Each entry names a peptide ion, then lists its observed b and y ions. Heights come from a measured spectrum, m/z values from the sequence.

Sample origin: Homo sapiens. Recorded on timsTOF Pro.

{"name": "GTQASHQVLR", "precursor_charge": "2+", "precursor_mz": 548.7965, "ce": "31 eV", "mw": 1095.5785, "data": {"287.135": [18.6, "b3"], "288.203": [35.7, "y2"], "358.172": [52.9, "b4"], "387.271": [100.0, "y3"], "445.204": [75.7, "b5"], "515.330": [74.3, "y4"], "582.263": [42.8, "b6"], "652.389": [28.6, "y5"], "739.421": [34.3, "y6"], "810.458": [31.4, "y7"], "938.517": [92.9, "y8"]}}

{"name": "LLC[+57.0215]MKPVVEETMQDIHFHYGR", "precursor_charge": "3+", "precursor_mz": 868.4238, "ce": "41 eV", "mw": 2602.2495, "data": {"227.175": [55.2, "b2"], "387.206": [71.9, "b3"], "395.204": [60.4, "y3"], "408.699": [26.0, "y6^2"], "465.241": [29.2, "y7^2"], "518.247": [74.0, "b4"], "532.263": [67.7, "y4"], "586.783": [59.4, "y9^2"], "600.312": [54.2, "b10^2"], "646.341": [77.1, "b5"], "650.836": [12.5, "b11^2"], "652.304": [100.0, "y10^2"], "679.331": [39.6, "y5"], "702.828": [93.8, "y11^2"], "780.385": [64.6, "b13^2"], "816.390": [44.8, "y6"], "831.870": [93.8, "y13^2"], "837.899": [10.4, "b14^2"], "842.463": [22.9, "b7"], "881.404": [40.6, "y14^2"], "929.474": [10.4, "y7"], "941.531": [29.2, "b8"], "962.970": [43.8, "b16^2"], "979.465": [38.5, "y16^2"], "1043.512": [10.4, "y17^2"], "1105.034": [11.5, "b18^2"], "1172.560": [10.4, "y9"], "1189.048": [69.8, "y19^2"], "1199.616": [34.4, "b10"], "1303.600": [21.9, "y10"]}}

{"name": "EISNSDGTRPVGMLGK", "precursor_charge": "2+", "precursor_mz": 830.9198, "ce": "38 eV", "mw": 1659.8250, "data": {"317.218": [74.2, "y3"], "330.166": [47.4, "b3"], "444.209": [40.2, "b4"], "505.280": [51.6, "y5"], "646.268": [100.0, "b6"], "701.401": [52.6, "y7"], "703.289": [49.5, "b7"], "857.503": [24.7, "y8"], "958.550": [10.3, "y9"], "960.438": [64.9, "b9"], "1015.572": [99.0, "y10"], "1130.599": [59.8, "y11"], "1156.559": [59.8, "b11"], "1217.631": [15.5, "y12"], "1418.706": [71.1, "y14"], "1457.705": [27.8, "b14"]}}

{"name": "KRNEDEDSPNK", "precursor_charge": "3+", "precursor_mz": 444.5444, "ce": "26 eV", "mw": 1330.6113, "data": {"261.156": [83.2, "y2"], "322.162": [62.8, "b5^2"], "358.208": [27.4, "y3"], "386.683": [30.1, "b6^2"], "399.246": [18.6, "b3"], "444.196": [62.0, "b7^2"], "445.241": [54.0, "y4"], "487.712": [46.0, "b8^2"], "528.289": [22.1, "b4"], "536.239": [44.2, "b9^2"], "560.267": [47.8, "y5"], "593.260": [74.3, "b10^2"], "602.265": [36.3, "y10^2"], "643.316": [25.7, "b5"], "689.310": [49.6, "y6"], "772.358": [38.1, "b6"], "804.337": [100.0, "y7"], "887.385": [44.2, "b7"], "933.380": [46.0, "y8"]}}

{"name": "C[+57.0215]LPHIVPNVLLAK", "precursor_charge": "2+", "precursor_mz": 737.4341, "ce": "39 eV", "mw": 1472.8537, "data": {"331.234": [36.8, "y3"], "444.318": [16.2, "y4"], "621.318": [67.6, "b5"], "657.429": [100.0, "y6"], "720.386": [100.0, "b6"], "754.482": [19.1, "y7"], "853.551": [52.9, "y8"], "931.482": [50.0, "b8"], "966.635": [41.2, "y9"], "1103.693": [14.7, "y10"]}}

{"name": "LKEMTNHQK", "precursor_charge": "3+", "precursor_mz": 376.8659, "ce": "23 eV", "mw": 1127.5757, "data": {"275.171": [55.4, "y2"], "314.164": [89.2, "y5^2"], "371.229": [63.5, "b3"], "412.230": [75.7, "y3"], "508.253": [66.2, "y8^2"], "526.273": [74.3, "y4"], "603.317": [36.5, "b5"], "627.321": [45.9, "y5"], "717.360": [64.8, "b6"], "758.361": [100.0, "y6"], "887.404": [78.4, "y7"]}}

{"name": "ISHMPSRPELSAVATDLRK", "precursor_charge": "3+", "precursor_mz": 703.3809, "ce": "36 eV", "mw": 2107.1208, "data": {"338.182": [25.9, "b3"], "416.298": [35.0, "y3"], "469.223": [21.8, "b4"], "518.256": [32.0, "b9^2"], "531.325": [35.5, "y4"], "574.798": [15.2, "b10^2"], "618.314": [12.7, "b11^2"], "632.373": [27.9, "y5"], "650.367": [25.9, "y12^2"], "653.832": [17.8, "b12^2"], "703.366": [100.0, "b13^2"], "703.410": [13.2, "y6"], "738.885": [27.4, "b14^2"], "771.934": [21.8, "y14^2"], "802.478": [13.7, "y7"], "820.460": [67.5, "y15^2"], "846.922": [37.6, "b16^2"], "885.980": [33.0, "y16^2"], "954.510": [25.4, "y17^2"], "998.026": [17.3, "y18^2"], "1035.504": [13.7, "b9"], "1073.631": [11.2, "y10"], "1299.727": [22.8, "y12"], "1306.657": [11.7, "b12"]}}

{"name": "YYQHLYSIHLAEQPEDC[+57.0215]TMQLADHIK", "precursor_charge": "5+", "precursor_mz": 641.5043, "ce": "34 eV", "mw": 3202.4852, "data": {"260.197": [29.1, "y2"], "327.134": [33.3, "b2"], "397.256": [45.3, "y3"], "455.193": [44.4, "b3"], "512.283": [19.7, "y4"], "534.761": [43.6, "b8^2"], "583.320": [31.6, "y5"], "592.251": [19.7, "b4"], "603.291": [94.0, "b9^2"], "659.833": [76.1, "b10^2"], "695.351": [38.5, "b11^2"], "696.404": [53.9, "y6"], "705.336": [30.8, "b5"], "759.872": [84.6, "b12^2"], "779.355": [34.2, "y13^2"], "823.902": [100.0, "b13^2"], "824.462": [54.7, "y7"], "868.399": [58.1, "b6"], "955.503": [27.3, "y8"], "994.463": [36.7, "b16^2"], "1068.515": [17.9, "b8"], "1125.002": [21.4, "b18^2"], "1205.574": [8.5, "b9"], "1318.658": [37.6, "b10"], "1389.695": [35.9, "b11"], "1557.704": [41.0, "y13"]}}

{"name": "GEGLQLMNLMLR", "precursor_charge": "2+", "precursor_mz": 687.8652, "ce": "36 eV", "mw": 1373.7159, "data": {"357.177": [70.9, "b4"], "419.243": [68.2, "y3"], "485.235": [38.2, "b5"], "532.328": [37.3, "y4"], "646.370": [62.7, "y5"], "777.411": [100.0, "y6"], "890.495": [20.0, "y7"], "1018.554": [19.1, "y8"], "1188.659": [22.7, "y10"]}}

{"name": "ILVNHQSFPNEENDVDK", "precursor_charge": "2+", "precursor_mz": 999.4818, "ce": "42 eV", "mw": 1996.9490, "data": {"577.346": [28.1, "b5"], "590.278": [13.5, "y5"], "705.404": [25.9, "b6"], "719.321": [57.3, "y6"], "792.436": [22.5, "b7"], "848.363": [12.4, "y7"], "939.505": [100.0, "b8"], "1059.459": [14.6, "y9"]}}

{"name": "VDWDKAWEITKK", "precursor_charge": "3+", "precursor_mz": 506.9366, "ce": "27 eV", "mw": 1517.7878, "data": {"275.208": [34.0, "y2"], "376.255": [35.4, "y3"], "438.253": [18.4, "y7^2"], "489.340": [57.8, "y4"], "502.300": [25.9, "y8^2"], "516.209": [29.2, "b4"], "559.814": [27.2, "y9^2"], "618.382": [38.1, "y5"], "652.854": [23.1, "y10^2"], "710.367": [100.0, "y11^2"], "715.341": [7.5, "b6"], "804.461": [15.6, "y6"], "875.499": [35.4, "y7"], "1003.594": [33.3, "y8"], "1030.463": [7.5, "b8"], "1118.620": [15.6, "y9"]}}

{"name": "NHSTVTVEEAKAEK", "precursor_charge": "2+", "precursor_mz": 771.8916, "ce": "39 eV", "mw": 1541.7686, "data": {"252.109": [100.0, "b2"], "339.141": [6.2, "b3"], "347.193": [48.4, "y3"], "440.189": [6.8, "b4"], "475.287": [24.8, "y4"], "539.257": [18.6, "b5"], "546.325": [28.0, "y5"], "640.305": [34.8, "b6"], "675.367": [55.3, "y6"], "739.373": [6.8, "b7"], "804.410": [7.5, "y7"], "868.416": [18.6, "b8"], "903.478": [15.5, "y8"], "997.458": [14.3, "b9"], "1004.526": [17.4, "y9"], "1068.496": [7.5, "b10"], "1103.594": [42.8, "y10"], "1196.591": [6.2, "b11"], "1204.642": [6.8, "y11"], "1267.628": [14.9, "b12"], "1291.674": [19.9, "y12"]}}

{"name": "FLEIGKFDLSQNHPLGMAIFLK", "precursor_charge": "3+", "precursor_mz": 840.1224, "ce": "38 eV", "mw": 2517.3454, "data": {"261.160": [41.1, "b2"], "390.202": [83.2, "b3"], "407.265": [54.7, "y3"], "495.296": [47.4, "y9^2"], "503.286": [11.6, "b4"], "520.349": [67.4, "y4"], "532.295": [52.6, "b9^2"], "560.308": [11.6, "b5"], "563.826": [66.3, "y10^2"], "591.386": [49.5, "y5"], "620.847": [27.4, "y11^2"], "639.840": [77.9, "b11^2"], "684.876": [26.3, "y12^2"], "688.403": [85.3, "b6"], "722.427": [53.7, "y6"], "765.391": [87.4, "b13^2"], "779.448": [25.3, "y7"], "784.935": [33.7, "y14^2"], "835.471": [100.0, "b7"], "842.448": [43.2, "y15^2"], "870.459": [25.3, "b15^2"], "892.532": [43.2, "y8"], "915.982": [31.6, "y16^2"], "950.498": [73.7, "b8"], "964.490": [68.4, "b17^2"], "980.030": [27.4, "y17^2"], "989.585": [34.7, "y9"], "1000.009": [37.9, "b18^2"], "1008.540": [85.3, "y18^2"], "1056.551": [22.1, "b19^2"], "1065.082": [27.4, "y19^2"], "1126.644": [21.1, "y10"], "1129.604": [52.6, "y20^2"], "1130.085": [56.8, "b20^2"], "1186.146": [35.8, "y21^2"], "1186.627": [10.5, "b21^2"], "1240.687": [25.3, "y11"]}}